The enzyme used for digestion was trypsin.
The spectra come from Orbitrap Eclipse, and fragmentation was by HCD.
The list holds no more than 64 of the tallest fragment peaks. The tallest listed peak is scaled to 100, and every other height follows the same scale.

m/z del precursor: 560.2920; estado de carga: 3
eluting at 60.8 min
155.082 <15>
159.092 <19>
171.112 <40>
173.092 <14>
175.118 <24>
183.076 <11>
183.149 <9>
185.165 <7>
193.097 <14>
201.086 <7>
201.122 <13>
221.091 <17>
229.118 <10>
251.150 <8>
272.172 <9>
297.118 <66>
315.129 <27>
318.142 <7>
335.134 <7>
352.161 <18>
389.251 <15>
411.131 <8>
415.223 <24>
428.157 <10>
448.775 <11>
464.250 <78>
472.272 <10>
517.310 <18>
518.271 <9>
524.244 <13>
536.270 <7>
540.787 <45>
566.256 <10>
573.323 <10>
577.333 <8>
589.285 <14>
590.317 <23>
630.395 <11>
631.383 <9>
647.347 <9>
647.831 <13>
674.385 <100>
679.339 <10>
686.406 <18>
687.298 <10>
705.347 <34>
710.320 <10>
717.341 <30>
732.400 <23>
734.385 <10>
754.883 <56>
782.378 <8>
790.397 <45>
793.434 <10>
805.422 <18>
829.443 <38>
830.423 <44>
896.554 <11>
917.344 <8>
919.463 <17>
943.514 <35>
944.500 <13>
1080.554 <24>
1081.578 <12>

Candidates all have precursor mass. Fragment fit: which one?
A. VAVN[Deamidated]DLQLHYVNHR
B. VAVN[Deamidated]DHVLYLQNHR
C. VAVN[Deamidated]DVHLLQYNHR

C. b and y ions matched to peaks: 7 for A, 9 for B and 13 for C.

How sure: 99%
Fragment assignments: 171.112 b2+ | 175.118 y1+ | 352.161 int(DVH) | 540.787 y8++ | 589.285 y4+ | 590.317 y9++ | 647.831 y10++ | 705.347 y11++ | 717.341 y5+ | 754.883 y12++ | 790.397 y13++ | 830.423 y6+ | 943.514 y7+ | 1080.554 y8+